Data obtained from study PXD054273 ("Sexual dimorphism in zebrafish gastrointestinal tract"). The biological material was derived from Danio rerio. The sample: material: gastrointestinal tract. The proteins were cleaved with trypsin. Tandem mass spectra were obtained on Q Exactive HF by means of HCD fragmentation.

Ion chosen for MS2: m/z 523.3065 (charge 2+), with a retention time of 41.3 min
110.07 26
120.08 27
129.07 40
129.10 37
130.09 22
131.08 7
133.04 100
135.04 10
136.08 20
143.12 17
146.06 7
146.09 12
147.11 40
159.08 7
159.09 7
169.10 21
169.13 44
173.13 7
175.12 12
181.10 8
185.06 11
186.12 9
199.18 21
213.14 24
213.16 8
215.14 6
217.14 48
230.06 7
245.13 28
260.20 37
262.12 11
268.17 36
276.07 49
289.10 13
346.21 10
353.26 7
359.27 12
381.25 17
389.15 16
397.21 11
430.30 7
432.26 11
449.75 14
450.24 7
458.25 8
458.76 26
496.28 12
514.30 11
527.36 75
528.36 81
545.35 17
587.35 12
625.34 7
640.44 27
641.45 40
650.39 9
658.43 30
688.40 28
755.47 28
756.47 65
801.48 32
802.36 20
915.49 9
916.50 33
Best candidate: LMLTAAVAAGK - 0.99
Chemical formula: C46H84N12O13S
Mass error: -1.6 ppm
Matched intensity: 19%
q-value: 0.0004
Taxon: Danio rerio
Residues the ladder does not order: L1-M2, A5-V7, A8-G10
Peak assignments: 147.11 = y1 +K | 346.21 = y4 +AAG | 587.35 = y7 +AAV | 688.40 = y8 +T | 801.48 = y9 +L | 245.13 = b2 +LM | 129.10 = y1-H2O | 130.09 = y1-NH3 | 186.12 = y2-H2O | 915.49 = y10-NH3 | 458.25 = y10-NH3 2+ | 217.14 = a2
Further peaks fit a co-eluting peptide: GAC[Carbamidomethyl]DLPAVLK (2+, m/z 522.28): 129.07 = b2 | 260.20 = y2 | 289.10 = b3 | 359.27 = y3 | 430.30 = y4 | 527.36 = y5 | 640.44 = y6 | 755.47 = y7